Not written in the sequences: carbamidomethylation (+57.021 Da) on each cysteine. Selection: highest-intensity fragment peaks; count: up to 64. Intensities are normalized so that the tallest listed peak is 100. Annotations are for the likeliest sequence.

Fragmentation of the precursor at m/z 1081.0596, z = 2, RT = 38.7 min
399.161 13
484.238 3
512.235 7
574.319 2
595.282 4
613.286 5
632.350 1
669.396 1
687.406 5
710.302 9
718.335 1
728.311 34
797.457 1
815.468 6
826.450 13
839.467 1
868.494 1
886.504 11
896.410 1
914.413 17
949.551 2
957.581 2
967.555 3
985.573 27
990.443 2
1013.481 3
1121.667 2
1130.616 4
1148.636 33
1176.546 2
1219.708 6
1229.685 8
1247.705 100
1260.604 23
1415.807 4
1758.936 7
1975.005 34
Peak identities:
914.413,y9
1013.481,y10 +V
1176.546,y11 +Y
574.319,b6
687.406,b7 +I
815.468,b8 +Q
886.504,b9 +A
985.573,b10 +V
1148.636,b11 +Y
1247.705,b12 +V
1415.807,b14 +PA
1758.936,b17 +DDL
1975.005,b19 +TD
613.286,y6-H2O
728.311,y7-H2O
896.410,y9-H2O
669.396,b7-H2O
797.457,b8-H2O
868.494,b9-H2O
967.555,b10-H2O
1130.616,b11-H2O
1229.685,b12-H2O
957.581,a10
1219.708,a12
512.235,PADDL internal
Suggested sequence: KGSITSIQAVYVPADDLTDPA, near certain
Precursor error: +4.4 ppm
Share of listed intensity explained: 81%
Cleavages seen: 10 of 20
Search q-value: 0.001
Specificity: one end was not made by the enzyme

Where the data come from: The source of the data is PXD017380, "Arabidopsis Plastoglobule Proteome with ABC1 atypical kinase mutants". Material from Arabidopsis thaliana was analysed. Proteins were subjected to digestion with trypsin. Mass spectrometer used: Q Exactive.